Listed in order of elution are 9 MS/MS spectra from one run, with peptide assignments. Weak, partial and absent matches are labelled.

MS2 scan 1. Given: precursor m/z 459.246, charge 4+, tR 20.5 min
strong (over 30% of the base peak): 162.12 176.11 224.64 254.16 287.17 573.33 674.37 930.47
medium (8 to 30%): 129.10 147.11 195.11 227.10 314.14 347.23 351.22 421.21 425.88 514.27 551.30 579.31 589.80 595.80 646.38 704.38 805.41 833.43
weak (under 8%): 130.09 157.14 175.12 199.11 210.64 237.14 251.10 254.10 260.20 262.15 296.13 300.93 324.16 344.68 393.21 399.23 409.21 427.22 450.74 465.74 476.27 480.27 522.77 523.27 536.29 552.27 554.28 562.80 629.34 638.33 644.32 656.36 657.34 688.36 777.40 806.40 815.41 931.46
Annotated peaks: 175.12 -> y1 | 344.68 -> y6^2+ | 409.21 -> y3 | 480.27 -> y4 | 522.77 -> y9^2+ | 523.27 -> y9^2+ M+1 | 551.30 -> y5 | 579.31 -> y10^2+ | 688.36 -> y6 | 704.38 -> b13-H2O^2+
Call: NPQTHVIENLHAAAYR - likely

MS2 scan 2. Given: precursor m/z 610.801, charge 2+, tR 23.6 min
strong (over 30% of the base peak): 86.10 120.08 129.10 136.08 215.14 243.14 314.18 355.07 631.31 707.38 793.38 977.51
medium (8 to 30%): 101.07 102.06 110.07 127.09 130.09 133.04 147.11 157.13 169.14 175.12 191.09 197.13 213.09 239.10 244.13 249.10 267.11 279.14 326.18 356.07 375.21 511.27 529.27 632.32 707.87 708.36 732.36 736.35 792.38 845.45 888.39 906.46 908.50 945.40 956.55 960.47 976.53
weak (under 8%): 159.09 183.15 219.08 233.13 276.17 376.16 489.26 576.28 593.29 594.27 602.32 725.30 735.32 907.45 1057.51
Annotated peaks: 86.10 -> immonium L/I | 102.06 -> immonium E | 136.08 -> immonium Y | 175.12 -> y1 | 233.13 -> a2 | 276.17 -> y2 | 326.18 -> PDL internal | 529.27 -> y9^2+ | 631.31 -> y5 | 732.36 -> y6 | 845.45 -> y7 | 960.47 -> y8 | 1057.51 -> y9
Call: YPDLTPEETR - very likely
Modified residues: none; Calculated monoisotopic mass: 1219.5721 Da

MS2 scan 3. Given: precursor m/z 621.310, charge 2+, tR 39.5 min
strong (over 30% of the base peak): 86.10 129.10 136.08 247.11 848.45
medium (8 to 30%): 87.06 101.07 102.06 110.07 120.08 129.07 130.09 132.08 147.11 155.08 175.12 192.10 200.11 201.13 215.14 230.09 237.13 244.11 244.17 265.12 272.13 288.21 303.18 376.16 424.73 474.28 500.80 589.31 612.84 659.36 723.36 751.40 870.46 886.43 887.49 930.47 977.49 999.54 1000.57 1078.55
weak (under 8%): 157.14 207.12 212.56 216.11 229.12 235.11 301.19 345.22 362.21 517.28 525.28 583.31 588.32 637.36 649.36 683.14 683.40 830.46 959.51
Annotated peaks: 86.10 -> immonium L/I | 87.06 -> immonium N | 102.06 -> immonium E | 136.08 -> immonium Y | 175.12 -> y1 | 237.13 -> a2 | 247.11 -> b2-H2O | 265.12 -> b2 | 288.21 -> y2 | 376.16 -> b3-H2O | 424.73 -> y6^2+ | 474.28 -> y3 | 637.36 -> y4 | 751.40 -> y5 | 848.45 -> y6 | 977.49 -> y7 | 1078.55 -> y8
Call: YTEPNYWIR - near certain
Modified residues: none; Calculated monoisotopic mass: 1240.5877 Da

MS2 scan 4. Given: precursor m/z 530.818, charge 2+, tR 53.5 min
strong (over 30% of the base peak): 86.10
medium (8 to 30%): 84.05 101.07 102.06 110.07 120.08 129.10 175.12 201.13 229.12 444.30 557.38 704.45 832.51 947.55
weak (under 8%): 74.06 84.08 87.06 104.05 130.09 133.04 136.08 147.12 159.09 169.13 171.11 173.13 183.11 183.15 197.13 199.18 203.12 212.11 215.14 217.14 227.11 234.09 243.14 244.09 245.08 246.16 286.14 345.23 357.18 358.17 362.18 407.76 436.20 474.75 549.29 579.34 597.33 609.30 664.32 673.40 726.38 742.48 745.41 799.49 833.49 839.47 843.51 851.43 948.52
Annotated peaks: 84.05 -> immonium Q-NH3 | 86.10 -> immonium L/I | 101.07 -> immonium Q | 120.08 -> immonium F | 171.11 -> VA internal | 175.12 -> y1 | 201.13 -> a2 | 229.12 -> b2 | 244.09 -> DQ internal | 246.16 -> y2 | 345.23 -> y3 | 357.18 -> b3 | 444.30 -> y4 | 557.38 -> y5 | 704.45 -> y6 | 832.51 -> y7 | 947.55 -> y8
Call: IDQFLVVAR - near certain
Modified residues: none; Calculated monoisotopic mass: 1059.6077 Da

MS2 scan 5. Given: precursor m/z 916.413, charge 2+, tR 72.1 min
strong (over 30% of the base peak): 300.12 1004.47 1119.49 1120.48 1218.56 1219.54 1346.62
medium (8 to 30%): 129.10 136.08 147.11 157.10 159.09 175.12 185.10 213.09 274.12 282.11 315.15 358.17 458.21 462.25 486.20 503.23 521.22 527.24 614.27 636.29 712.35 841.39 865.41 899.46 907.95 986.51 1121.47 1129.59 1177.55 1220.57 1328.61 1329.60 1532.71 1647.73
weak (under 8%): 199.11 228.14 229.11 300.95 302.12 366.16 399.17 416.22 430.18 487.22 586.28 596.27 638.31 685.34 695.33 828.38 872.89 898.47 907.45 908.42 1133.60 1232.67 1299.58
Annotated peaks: 136.08 -> immonium Y | 157.10 -> a2 | 159.09 -> immonium W | 175.12 -> y1 | 185.10 -> b2 | 213.09 -> PD internal | 274.12 -> DW-CO internal | 282.11 -> b3-H2O | 300.12 -> b3 | 302.12 -> DW internal | 399.17 -> PDW internal | 430.18 -> DWQ internal | 458.21 -> a4 | 462.25 -> y3 | 486.20 -> b4 | 614.27 -> b5 | 695.33 -> b6-H2O | 712.35 -> y5 | 841.39 -> y6 | 872.89 -> y13^2+ | 1004.47 -> y7 | 1119.49 -> y8 | 1120.48 -> b9 | 1218.56 -> y9 | 1328.61 -> y10-H2O | 1329.60 -> y10-NH3 | 1346.62 -> y10 | 1532.71 -> y11 | 1647.73 -> y12
Call: SPDWQVDYESYTWR - near certain
Modified residues: none; Calculated monoisotopic mass: 1830.7849 Da

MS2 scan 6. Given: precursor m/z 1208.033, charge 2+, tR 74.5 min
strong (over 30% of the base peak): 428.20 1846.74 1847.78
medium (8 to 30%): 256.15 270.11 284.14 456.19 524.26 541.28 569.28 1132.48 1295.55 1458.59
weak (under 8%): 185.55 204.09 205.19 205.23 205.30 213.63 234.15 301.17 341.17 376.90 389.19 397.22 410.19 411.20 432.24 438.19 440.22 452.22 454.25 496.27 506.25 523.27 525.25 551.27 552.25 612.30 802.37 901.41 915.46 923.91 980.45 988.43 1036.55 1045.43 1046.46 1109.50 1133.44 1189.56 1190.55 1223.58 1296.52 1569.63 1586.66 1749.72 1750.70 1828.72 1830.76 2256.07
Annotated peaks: 234.15 -> y2 | 270.11 -> b3 | 284.14 -> PW internal | 341.17 -> GPW internal | 389.19 -> PYQ internal | 428.20 -> a4 | 438.19 -> b4-H2O | 456.19 -> b4 | 541.28 -> a5 | 551.27 -> b5-H2O | 569.28 -> b5 | 612.30 -> y5 | 980.45 -> y16^2+ | 1045.43 -> y9 | 1132.48 -> y10 | 1295.55 -> y11 | 1458.59 -> y12 | 1569.63 -> y13-NH3 | 1586.66 -> y13 | 1749.72 -> y14 | 1828.72 -> y15-H2O | 1846.74 -> y15
Call: DGPWIPYQYYSGSC(cam)ENTYSK - near certain
Modified residues: carbamidomethylation on C14; Calculated monoisotopic mass: 2414.0161 Da

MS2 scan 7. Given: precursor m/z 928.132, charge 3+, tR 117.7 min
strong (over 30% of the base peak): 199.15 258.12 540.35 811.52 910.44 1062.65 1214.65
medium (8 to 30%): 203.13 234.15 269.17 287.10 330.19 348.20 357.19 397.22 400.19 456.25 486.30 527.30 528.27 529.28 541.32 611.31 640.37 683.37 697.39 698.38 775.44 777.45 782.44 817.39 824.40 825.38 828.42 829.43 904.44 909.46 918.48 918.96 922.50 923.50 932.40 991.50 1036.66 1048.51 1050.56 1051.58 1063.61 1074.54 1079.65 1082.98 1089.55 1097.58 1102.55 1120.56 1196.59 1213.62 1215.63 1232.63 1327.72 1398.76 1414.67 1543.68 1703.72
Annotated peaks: no ion series assigned
Call: unidentified

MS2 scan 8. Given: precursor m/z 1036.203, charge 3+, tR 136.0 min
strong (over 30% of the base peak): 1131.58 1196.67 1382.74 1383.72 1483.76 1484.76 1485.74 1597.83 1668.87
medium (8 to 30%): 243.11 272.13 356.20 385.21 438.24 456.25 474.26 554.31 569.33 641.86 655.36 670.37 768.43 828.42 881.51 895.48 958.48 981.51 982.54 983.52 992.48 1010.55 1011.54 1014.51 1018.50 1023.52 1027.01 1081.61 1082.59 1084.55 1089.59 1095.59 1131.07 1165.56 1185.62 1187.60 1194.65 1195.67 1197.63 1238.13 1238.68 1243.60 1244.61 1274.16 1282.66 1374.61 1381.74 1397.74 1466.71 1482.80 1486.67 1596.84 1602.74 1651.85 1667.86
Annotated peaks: 554.31 -> y4 | 655.36 -> y5 | 768.43 -> y6 | 881.51 -> y7 | 1010.55 -> y8 | 1014.51 -> y17-H2O^2+ | 1023.52 -> y17^2+ | 1081.61 -> y9 | 1131.07 -> y19^2+ | 1131.58 -> y19^2+ M+1 | 1187.60 -> y20^2+ | 1194.65 -> y10 | 1238.13 -> y21^2+ | 1466.71 -> b26^2+ | 1651.85 -> y14
Call: LAESC(cam)ATLSQEQHSQELLAELLTHLER - very likely
Modified residues: carbamidomethylation on C5; Calculated monoisotopic mass: 3105.5401 Da

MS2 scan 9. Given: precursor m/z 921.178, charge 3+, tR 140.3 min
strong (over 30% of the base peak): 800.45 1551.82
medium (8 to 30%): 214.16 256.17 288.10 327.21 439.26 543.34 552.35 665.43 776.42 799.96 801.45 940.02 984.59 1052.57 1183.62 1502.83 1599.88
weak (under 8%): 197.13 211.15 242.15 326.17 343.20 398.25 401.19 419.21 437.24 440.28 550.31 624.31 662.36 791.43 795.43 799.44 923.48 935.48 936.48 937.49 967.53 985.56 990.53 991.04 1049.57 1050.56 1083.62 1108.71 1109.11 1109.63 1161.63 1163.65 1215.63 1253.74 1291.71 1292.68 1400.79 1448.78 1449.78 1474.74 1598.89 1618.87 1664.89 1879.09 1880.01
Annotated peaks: 256.17 -> b3 | 327.21 -> b4 | 440.28 -> b5 | 543.34 -> y4 | 801.45 -> y14-NH3^2+ | 940.02 -> y16^2+ | 990.53 -> y17^2+ | 1052.57 -> y19-H2O^2+ | 1161.63 -> y21^2+ | 1448.78 -> y12 | 1449.78 -> y12 M+1 | 1618.87 -> y14
Call: AIAALAEAATPYGIESFDSVLKPLWK - very likely
Modified residues: none; Calculated monoisotopic mass: 2760.4738 Da

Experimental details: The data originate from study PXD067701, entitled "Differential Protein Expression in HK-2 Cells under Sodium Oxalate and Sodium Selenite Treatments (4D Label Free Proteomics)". In terms of species, the sample is from Homo sapiens. Human proximal tubular HK-2 cells were exposed to sodium oxalate (with sodium selenite also studied) to investigate oxalate-induced injury and ferroptosis by label-free proteomics. These runs hold untreated HK-2 cells and sodium oxalate-treated cells, three replicates each. The sample: strain: HK-2; material: cells. The protein sample was treated with trypsin for digestion. Setup: Q Exactive, HCD.